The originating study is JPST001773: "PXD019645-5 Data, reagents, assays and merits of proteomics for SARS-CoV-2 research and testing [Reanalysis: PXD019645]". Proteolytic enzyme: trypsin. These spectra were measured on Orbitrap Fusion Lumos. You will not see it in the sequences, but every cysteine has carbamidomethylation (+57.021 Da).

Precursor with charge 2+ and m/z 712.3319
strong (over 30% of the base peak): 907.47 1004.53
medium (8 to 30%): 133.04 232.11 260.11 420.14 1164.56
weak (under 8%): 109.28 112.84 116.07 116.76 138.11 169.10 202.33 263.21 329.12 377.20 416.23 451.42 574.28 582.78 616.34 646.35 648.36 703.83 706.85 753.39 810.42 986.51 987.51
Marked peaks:
  133.04 a1
  232.11 a2
  260.11 b2
  377.20 y7++
  416.23 y4
  420.14 b3
  574.28 y11-NH3++
  582.78 y11++
  616.34 y6
  753.39 y7
  810.42 y8
  907.47 y9
  986.51 y10-H2O
  1004.53 y10
  1164.56 y11
Putative peptide: CVCPPGHSLGPSR (99%)
Precursor error: -0.3 ppm | Intensity explained: 89% | Backbone bonds with an ion: 7 of 12 | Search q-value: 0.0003 | Precursor neutral mass: 1422.649 Da